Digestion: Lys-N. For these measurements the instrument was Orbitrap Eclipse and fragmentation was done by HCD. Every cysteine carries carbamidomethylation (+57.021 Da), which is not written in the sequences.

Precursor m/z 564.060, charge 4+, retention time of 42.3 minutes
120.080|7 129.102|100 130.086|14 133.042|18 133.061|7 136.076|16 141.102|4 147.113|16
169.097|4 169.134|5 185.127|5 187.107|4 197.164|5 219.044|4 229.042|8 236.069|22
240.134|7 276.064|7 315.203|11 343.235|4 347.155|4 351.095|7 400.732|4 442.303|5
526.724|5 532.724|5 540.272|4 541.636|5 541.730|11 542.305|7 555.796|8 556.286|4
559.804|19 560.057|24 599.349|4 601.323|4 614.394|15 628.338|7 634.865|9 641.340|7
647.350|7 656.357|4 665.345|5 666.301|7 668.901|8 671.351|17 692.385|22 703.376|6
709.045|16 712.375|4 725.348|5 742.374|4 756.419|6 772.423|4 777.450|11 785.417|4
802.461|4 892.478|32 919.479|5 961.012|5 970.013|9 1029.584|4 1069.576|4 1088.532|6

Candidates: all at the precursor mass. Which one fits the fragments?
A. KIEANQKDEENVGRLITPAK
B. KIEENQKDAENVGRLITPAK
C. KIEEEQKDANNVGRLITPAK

Best fit: B
How many b and y ions match? 8 for A, 12 for B and 8 for C.

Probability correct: 0.99
Labelled peaks: y1-H2O 129.102; parent-NH3^4+ isotope 560.057; y13^2+ 692.385; parent-NH3^4+ 559.804; y18^3+ 671.351; y19^3+ 709.045; y1 147.113; y1-NH3 130.086; y3 315.203; y12^2+ 634.865; b17^2+ 970.013; y17^3+ 628.338; y14^2+ 756.419; b6-NH3 725.348; b17-H2O^2+ 961.012; b16^2+ 919.479; y11^2+ 599.349; a3 343.235; b6 742.374
Likely co-fragmented peptide: KLTVTAYDCG, charge 2, m/z 564.27; its peaks: y2 236.069; y3 351.095; b4 442.303; b7 777.450; b8 892.478